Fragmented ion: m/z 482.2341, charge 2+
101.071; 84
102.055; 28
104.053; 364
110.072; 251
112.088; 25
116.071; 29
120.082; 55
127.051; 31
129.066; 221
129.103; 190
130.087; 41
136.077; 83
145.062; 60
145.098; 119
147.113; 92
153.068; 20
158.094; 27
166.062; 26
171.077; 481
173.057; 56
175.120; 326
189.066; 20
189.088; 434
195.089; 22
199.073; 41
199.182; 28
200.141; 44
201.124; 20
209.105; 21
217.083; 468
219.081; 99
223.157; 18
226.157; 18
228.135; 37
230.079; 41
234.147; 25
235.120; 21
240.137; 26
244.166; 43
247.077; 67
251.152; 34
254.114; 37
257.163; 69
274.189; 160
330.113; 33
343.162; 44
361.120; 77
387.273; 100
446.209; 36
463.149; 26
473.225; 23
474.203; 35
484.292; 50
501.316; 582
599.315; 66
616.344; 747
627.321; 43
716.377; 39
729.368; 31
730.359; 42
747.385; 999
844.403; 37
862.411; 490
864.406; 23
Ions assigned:
ion	m/z
y_6	747.385
y_5	616.344
y_4	501.316
y_7	862.411
b_2	217.083
a_2	189.088
imm M	104.053
y_1	175.120
y_2	274.189
y_3	387.273
internal DM-CO	219.081
internal MDN	361.120
y_2-NH3	257.163
internal DM	247.077
y_5-NH3	599.315
y_4-NH3	484.292
internal NI-CO	200.141
internal DNI	343.162
y_6-NH3	730.359
internal DN	230.079
b_2-H2O	199.073
internal NI	228.135
y_7-H2O	844.403
internal MDNI	474.203
b_3-H2O	330.113
y_6-H2O	729.368
y_1-NH3	158.094
b_4	463.149
imm R-NH3	112.088
p-H2O++	473.225
Likeliest peptide: TDMDNIVR, 99%
Monoisotopic mass: 962.4491 Da
Precursor mass error: +4.7 ppm
Intensity explained: 70%
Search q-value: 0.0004
Observed mass: 962.454 Da
Order not fixed by the main ion series: none

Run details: Taxonomy: Saccharomyces cerevisiae. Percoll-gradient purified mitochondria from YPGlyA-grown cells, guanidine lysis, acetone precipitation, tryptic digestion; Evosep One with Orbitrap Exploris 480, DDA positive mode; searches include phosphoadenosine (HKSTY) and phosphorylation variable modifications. Experimental condition: material: mitochondria; genotype: fmp40 deletion; method: Orbitrap Exploris 480, DDA positive mode. For digestion, trypsin was used. Which fragmentation method? HCD.